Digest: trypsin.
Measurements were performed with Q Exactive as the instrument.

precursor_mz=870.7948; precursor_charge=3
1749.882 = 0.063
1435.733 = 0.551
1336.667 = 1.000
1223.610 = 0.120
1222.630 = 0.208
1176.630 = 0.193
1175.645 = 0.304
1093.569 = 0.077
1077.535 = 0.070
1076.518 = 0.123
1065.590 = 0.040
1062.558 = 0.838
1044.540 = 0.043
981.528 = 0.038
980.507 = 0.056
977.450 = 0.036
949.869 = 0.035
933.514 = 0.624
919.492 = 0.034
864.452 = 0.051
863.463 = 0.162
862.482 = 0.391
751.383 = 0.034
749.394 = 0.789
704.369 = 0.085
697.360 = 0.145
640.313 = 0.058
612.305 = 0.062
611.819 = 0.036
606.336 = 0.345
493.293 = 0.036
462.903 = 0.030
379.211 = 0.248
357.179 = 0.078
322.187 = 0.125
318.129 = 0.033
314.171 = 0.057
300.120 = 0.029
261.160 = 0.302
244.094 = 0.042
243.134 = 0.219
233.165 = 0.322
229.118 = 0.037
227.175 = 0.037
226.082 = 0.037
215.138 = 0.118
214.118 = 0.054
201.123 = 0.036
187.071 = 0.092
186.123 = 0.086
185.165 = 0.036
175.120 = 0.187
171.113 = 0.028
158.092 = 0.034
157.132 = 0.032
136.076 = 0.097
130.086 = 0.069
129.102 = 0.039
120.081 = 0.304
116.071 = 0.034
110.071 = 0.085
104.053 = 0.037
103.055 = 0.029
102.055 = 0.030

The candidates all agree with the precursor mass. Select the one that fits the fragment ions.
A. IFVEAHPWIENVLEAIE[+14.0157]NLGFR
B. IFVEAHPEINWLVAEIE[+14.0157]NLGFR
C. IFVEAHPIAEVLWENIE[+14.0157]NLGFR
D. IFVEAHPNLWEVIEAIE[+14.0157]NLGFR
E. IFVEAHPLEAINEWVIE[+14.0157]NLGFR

IFVEAHPWIENVLEAIE[+14.0157]NLGFR, choice A. b and y ions matched: 17 for A, 10 for B, 8 for C, 13 for D and 8 for E.

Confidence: fairly high, 90%
Peak labels: 1336.667 b11, 1062.558 y9, 749.394 y6, 933.514 y8, 1435.733 b12, 862.482 y7, 606.336 y5, 233.165 a2, 120.081 imm(F), 1175.645 y10, 261.160 b2, 379.211 y3, 243.134 int(IE), 1222.630 b10, 175.120 y1, 697.360 b6, 322.187 y2, 215.138 int(IE-CO), 186.123 int(NV-CO), 110.071 imm(H), 357.179 int(IEN), 1093.569 b9, 640.313 int(PWIEN), 314.171 int(LEA), 980.507 b8, 214.118 int(NV), 1044.540 y9-H2O, 244.094 int(EN), 1065.590 a9, 229.118 int(VE), 226.082 int(EN-H2O), 611.819 b10++, 201.123 int(VE-CO), 158.092 y1-NH3, 102.055 imm(E), 171.113 int(LG)